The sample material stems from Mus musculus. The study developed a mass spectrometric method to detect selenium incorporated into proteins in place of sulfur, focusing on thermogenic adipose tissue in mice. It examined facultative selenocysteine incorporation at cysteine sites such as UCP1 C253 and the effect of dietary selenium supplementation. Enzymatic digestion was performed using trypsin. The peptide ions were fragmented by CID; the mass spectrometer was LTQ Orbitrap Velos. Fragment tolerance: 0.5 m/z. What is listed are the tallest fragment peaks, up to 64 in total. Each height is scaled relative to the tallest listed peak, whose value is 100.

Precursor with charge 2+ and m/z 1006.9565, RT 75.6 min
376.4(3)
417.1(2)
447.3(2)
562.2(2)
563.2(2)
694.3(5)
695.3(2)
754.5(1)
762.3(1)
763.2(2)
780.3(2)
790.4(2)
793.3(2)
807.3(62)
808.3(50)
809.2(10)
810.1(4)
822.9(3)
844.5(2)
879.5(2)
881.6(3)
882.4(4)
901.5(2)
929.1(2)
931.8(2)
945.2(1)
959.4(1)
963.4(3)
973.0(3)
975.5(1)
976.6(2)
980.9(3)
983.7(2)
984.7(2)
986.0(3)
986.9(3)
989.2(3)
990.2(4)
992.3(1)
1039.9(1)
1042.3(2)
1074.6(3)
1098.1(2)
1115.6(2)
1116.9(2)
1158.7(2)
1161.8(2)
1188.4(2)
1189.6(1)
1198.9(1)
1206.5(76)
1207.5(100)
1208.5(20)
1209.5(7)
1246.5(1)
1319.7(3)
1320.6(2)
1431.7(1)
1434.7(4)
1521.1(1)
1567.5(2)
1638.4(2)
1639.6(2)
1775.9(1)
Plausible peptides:
1. C[Nethylmaleimide]TSYNIPC[Nethylmaleimide]TSDMAK[TMT6plex] (0.99)
Calculated mass: 2011.8892 Da | Share of listed intensity explained: 35% | Backbone bonds with an ion: 4 of 13 | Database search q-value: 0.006 | From protein: SEC24 homolog C, COPII coat complex component (Sec24c, G3X972) | Position in protein: 378-391 | Taxon: Mus musculus | Neutral mass: 2011.898 Da | Order not shown by the fragments: C1-N5, P7-C8, T9-A13
Explained peaks: [(376.4, "y1"), (881.6, "y6"), (1206.5, "y8"), (1319.7, "y9"), (694.3, "b5"), (807.3, "b6"), (563.2, "b4-NH3"), (695.3, "b5 iso1")]